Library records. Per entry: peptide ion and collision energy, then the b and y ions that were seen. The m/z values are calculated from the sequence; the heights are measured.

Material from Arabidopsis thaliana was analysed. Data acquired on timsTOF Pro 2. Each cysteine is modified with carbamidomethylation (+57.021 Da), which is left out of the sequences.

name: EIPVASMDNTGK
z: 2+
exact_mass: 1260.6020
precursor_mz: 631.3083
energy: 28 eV
moz: [243.134, 305.182, 419.225, 510.292, 665.292, 752.324, 823.361, 922.430, 957.435, 1019.483]
I: [100, 84, 59, 51, 81, 80, 55, 64, 44, 51]
annotation: ["b2", "y3", "y4", "b5", "y6", "y7", "y8", "y9", "b9", "y10"]

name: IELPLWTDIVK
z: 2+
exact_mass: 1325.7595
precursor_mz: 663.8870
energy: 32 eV
moz: [243.134, 474.292, 575.340, 761.419, 874.503, 971.556, 1084.640, 1213.683]
I: [64, 15, 45, 100, 56, 57, 24, 70]
annotation: ["b2", "y4", "y5", "y6", "y7", "y8", "y9", "y10"]

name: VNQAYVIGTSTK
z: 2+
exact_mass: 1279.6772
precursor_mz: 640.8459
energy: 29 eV
moz: [248.160, 335.193, 342.177, 413.214, 493.262, 576.278, 606.346, 705.414, 788.430, 845.452, 868.477, 939.515, 1067.573, 1181.616]
I: [54, 54, 44, 28, 38, 54, 71, 46, 32, 26, 100, 78, 38, 27]
annotation: ["y2", "y3", "b3", "b4", "y5", "b5", "y6", "y7", "b7", "b8", "y8", "y9", "y10", "y11"]

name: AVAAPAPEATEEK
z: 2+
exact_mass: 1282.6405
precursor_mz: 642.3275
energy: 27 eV
moz: [242.150, 313.187, 410.240, 706.325, 803.378, 874.415, 971.468, 1042.505, 1113.542]
I: [90, 33, 53, 65, 56, 69, 100, 31, 37]
annotation: ["b3", "b4", "b5", "y6", "y7", "y8", "y9", "y10", "y11"]

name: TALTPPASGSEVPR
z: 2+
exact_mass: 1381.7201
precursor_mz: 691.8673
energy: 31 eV
moz: [272.172, 286.176, 371.240, 387.224, 739.398, 802.405, 899.458, 996.511, 1210.643]
I: [86, 100, 58, 58, 51, 79, 29, 66, 56]
annotation: ["y2", "b3", "y3", "b4", "b8", "y8", "y9", "y10", "y12"]

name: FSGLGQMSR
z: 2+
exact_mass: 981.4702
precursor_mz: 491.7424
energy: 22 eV
moz: [521.250, 578.271, 590.293, 691.356, 748.377, 835.409]
I: [58, 100, 65, 80, 66, 58]
annotation: ["y4", "y5", "b6", "y6", "y7", "y8"]

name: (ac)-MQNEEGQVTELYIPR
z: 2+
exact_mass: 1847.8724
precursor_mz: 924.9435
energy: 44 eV
moz: [272.172, 302.117, 385.256, 416.160, 545.202, 548.319, 661.403, 674.245, 731.266, 790.446, 859.325, 891.493, 958.393, 990.562, 1059.441, 1118.620, 1175.642, 1304.684]
I: [58, 58, 100, 32, 65, 83, 92, 79, 32, 73, 67, 33, 69, 57, 29, 26, 41, 33]
annotation: ["y2", "b2", "y3", "b3", "b4", "y4", "y5", "b5", "b6", "y6", "b7", "y7", "b8", "y8", "b9", "y9", "y10", "y11"]

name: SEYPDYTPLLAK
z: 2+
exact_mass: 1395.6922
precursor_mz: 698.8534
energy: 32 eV
moz: [380.145, 541.371, 642.419, 805.482, 920.509, 1017.562]
I: [94, 59, 66, 44, 39, 100]
annotation: ["b3", "y5", "y6", "y7", "y8", "y9"]